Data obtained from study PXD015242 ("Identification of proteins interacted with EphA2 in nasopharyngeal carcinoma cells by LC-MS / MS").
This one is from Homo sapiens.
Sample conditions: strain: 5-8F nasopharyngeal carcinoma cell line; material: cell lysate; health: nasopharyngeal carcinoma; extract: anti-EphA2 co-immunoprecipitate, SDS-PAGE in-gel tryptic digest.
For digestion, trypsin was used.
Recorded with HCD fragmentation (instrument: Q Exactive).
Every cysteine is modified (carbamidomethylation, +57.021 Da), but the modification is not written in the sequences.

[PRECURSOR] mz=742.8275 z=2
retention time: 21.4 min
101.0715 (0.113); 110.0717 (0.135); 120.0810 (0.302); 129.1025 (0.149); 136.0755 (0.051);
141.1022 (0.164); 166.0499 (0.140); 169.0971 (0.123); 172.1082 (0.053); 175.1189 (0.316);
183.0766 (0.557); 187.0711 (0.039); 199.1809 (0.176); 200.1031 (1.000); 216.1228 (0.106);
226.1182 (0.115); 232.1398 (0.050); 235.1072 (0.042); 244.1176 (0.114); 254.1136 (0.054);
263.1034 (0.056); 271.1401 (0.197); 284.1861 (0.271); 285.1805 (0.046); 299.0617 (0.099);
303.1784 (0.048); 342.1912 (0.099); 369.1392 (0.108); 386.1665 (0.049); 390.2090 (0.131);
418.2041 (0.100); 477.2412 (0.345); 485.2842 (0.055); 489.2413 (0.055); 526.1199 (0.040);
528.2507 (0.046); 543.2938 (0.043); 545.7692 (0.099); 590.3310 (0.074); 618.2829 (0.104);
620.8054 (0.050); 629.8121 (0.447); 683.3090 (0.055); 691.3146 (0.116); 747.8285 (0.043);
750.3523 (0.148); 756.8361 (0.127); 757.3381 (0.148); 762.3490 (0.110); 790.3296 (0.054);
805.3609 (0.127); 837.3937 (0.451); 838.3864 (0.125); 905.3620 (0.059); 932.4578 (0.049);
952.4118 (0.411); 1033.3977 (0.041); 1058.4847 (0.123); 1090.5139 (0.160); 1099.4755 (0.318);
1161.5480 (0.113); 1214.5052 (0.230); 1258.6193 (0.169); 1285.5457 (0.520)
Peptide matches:
1. AQADFDSCISSQR	secure, 99%
PTMs: only the fixed ones
Calculated monoisotopic mass: 1483.6362 Da
Precursor mass error: +2.9 ppm
Intensity explained: 55%
Backbone bonds with an ion: 11 of 12
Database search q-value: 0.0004
From protein: Protein PRRC2B (PRRC2B, Q5JSZ5)
Taxon: Homo sapiens
Neutral mass: 1483.640 Da
Assignments:
101.0715 (0.113) "imm Q"; 110.0717 (0.135) "?"; 120.0810 (0.302) "imm F"; 129.1025 (0.149) "?"; 136.0755 (0.051) "?";
141.1022 (0.164) "?"; 166.0499 (0.140) "?"; 169.0971 (0.123) "?"; 172.1082 (0.053) "a2"; 175.1189 (0.316) "y1";
183.0766 (0.557) "b2-17"; 187.0711 (0.039) "int. AD"; 199.1809 (0.176) "?"; 200.1031 (1.000) "b2"; 216.1228 (0.106) "?";
226.1182 (0.115) "?"; 232.1398 (0.050) "?"; 235.1072 (0.042) "int. DF-28"; 244.1176 (0.114) "?"; 254.1136 (0.054) "b3-17";
263.1034 (0.056) "int. DF"; 271.1401 (0.197) "b3"; 284.1861 (0.271) "?"; 285.1805 (0.046) "?"; 299.0617 (0.099) "?";
303.1784 (0.048) "y2"; 342.1912 (0.099) "?"; 369.1392 (0.108) "b4-17"; 386.1665 (0.049) "b4"; 390.2090 (0.131) "y3";
418.2041 (0.100) "?"; 477.2412 (0.345) "y4"; 485.2842 (0.055) "?"; 489.2413 (0.055) "?"; 526.1199 (0.040) "?";
528.2507 (0.046) "?"; 543.2938 (0.043) "?"; 545.7692 (0.099) "?"; 590.3310 (0.074) "y5"; 618.2829 (0.104) "?";
620.8054 (0.050) "?"; 629.8121 (0.447) "?"; 683.3090 (0.055) "?"; 691.3146 (0.116) "?"; 747.8285 (0.043) "?";
750.3523 (0.148) "y6"; 756.8361 (0.127) "?"; 757.3381 (0.148) "?"; 762.3490 (0.110) "?"; 790.3296 (0.054) "?";
805.3609 (0.127) "?"; 837.3937 (0.451) "y7"; 838.3864 (0.125) "?"; 905.3620 (0.059) "?"; 932.4578 (0.049) "?";
952.4118 (0.411) "y8"; 1033.3977 (0.041) "?"; 1058.4847 (0.123) "?"; 1090.5139 (0.160) "?"; 1099.4755 (0.318) "y9";
1161.5480 (0.113) "?"; 1214.5052 (0.230) "y10"; 1258.6193 (0.169) "?"; 1285.5457 (0.520) "y11"